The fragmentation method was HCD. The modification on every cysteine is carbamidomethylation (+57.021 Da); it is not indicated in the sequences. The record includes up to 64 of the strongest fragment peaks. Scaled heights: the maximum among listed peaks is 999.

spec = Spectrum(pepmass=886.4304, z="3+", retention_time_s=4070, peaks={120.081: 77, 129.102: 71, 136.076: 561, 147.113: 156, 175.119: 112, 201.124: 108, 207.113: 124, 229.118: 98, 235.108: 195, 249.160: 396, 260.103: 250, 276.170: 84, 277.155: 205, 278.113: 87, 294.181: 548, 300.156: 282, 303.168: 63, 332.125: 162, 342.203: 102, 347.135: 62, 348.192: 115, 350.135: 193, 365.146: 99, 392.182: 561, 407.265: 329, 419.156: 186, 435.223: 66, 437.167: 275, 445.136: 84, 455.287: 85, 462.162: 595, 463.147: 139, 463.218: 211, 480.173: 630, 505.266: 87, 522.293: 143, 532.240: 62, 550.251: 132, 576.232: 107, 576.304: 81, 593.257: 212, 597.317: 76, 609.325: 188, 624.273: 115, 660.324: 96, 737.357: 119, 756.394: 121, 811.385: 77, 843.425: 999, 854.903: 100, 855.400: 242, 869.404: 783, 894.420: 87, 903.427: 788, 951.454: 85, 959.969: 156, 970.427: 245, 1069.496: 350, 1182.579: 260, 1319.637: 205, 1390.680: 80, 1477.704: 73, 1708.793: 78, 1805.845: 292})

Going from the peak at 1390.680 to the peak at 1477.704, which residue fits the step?
Observed 87.024, residue mass 87.032, matched to serine (S).

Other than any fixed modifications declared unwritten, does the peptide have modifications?
No, there is none to report.

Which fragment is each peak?
175.119 y1+ +R
597.317 y4+ +FFQ
855.400 y6+ +EE
970.427 y7+ +D
1069.496 y8+ +V
1182.579 y9+ +L
1319.637 y10+ +H
660.324 y10++
1390.680 y11+ +A
1477.704 y12+ +S
811.385 y14++ +GS
1708.793 y15+ +S
854.903 y15++
1805.845 y16+ +P
903.427 y16++
959.969 y17++ +L
277.155 b2+ +YL
392.182 b3+ +D
505.266 b4+ +L
576.304 b5+ +A
894.420 y16-H2O++
951.454 y17-NH3++
249.160 a2+
300.156 DLA internal
342.203 LDL internal
348.192 LAY internal
463.218 DLAY internal
120.081 immonium F
136.076 immonium Y

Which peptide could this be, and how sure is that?
YLDLAYLPSGSSAHLVDEEFFQR 99%

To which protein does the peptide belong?
Microtubule-associated protein 1S (MAP1S, Q66K74), residues 948 to 970.